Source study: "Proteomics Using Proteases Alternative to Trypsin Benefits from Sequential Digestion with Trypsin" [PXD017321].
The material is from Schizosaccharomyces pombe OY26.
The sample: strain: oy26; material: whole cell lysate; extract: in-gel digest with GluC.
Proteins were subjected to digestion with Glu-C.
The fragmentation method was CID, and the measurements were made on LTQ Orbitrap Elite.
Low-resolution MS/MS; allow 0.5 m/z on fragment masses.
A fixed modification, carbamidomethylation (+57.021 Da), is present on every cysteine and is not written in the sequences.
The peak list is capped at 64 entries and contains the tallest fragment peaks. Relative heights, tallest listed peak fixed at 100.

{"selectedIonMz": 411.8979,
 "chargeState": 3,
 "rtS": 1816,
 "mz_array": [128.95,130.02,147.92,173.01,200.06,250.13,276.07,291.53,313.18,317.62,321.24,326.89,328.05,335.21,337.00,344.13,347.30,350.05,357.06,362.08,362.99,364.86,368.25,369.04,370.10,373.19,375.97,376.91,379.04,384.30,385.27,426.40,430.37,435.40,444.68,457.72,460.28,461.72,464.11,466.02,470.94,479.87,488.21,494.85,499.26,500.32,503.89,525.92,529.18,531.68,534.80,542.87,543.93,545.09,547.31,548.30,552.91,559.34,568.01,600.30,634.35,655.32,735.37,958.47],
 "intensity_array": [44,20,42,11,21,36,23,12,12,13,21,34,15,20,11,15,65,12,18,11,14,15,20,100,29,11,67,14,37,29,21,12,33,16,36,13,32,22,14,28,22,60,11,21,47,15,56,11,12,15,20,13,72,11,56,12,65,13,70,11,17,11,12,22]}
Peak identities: y1 +E (147.92) | y2 +K (276.07) | y3 +A (347.30) | y4 +L (460.28) | y5 +S (547.31) | y6 +S (634.35) | y6 2+ (317.62) | y7 +T (735.37) | y7 2+ (368.25) | y9 2+ +RD (503.89) | y10 2+ +K (568.01) | b3 +VKR (384.30) | b4 +D (499.26) | b4 2+ (250.13) | b5 +T (600.30) | b6 2+ +S (344.13) | b8 2+ +SL (444.68) | b9 +A (958.47) | b9 2+ (479.87) | b10 2+ +K (543.93) | b6-H2O 2+ (335.21) | b8-H2O 2+ (435.40) | b9-H2O 2+ (470.94) | b10-H2O 2+ (534.80) | a2 (200.06) | b4 M+1 (500.32) | y5 M+1 (548.30)
First choice: VKRDTSSLAKE
Estimated probability: 0.99
PTMs: none; Molecular formula: C51H92N16O19; Mass error: -0.5 ppm; Bonds covered: 10 of 10; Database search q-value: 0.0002; Source protein: Mitochondrial import inner membrane translocase subunit tim50 (tim50, O13636); Location: 51-61; Observed mass: 1232.672 Da; Stretches of unproven order: none